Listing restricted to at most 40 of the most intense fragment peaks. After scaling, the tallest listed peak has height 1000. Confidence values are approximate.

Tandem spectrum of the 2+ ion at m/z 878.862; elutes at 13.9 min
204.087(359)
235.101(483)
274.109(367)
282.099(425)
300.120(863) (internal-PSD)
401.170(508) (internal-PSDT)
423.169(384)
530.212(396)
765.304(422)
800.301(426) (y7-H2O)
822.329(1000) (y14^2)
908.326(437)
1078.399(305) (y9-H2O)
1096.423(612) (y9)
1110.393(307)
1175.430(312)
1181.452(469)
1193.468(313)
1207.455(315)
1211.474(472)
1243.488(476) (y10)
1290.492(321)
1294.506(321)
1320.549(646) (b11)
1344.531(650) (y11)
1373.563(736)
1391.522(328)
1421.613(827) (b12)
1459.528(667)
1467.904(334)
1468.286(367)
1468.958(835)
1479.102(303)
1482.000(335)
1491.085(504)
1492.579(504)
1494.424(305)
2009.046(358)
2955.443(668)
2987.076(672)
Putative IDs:
1. IPSDTFYDHEDTTTD [secure, 99%]
Theoretical neutral mass: 1755.7112 Da | Bond coverage: 6 of 14 | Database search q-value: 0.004 | Protein: Dystroglycan 1 (DAG1, Q14118) | Position in protein: 518-532 | Protein's organism: Homo sapiens

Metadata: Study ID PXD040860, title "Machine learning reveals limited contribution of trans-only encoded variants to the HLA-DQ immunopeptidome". Origin (species): Homo sapiens. Conditions of this sample: run type: fraction series; material: HLA-homozygous B lymphoblastoid cells; medium: RPMI with 15% fetal bovine serum and sodium pyruvate; extract: HLA-DQ-bound peptides (SPVL3 antibody affinity eluate); fraction: RP-HPLC fraction 18. These are peptides measured without any protease digest. The instrument was TripleTOF 5600.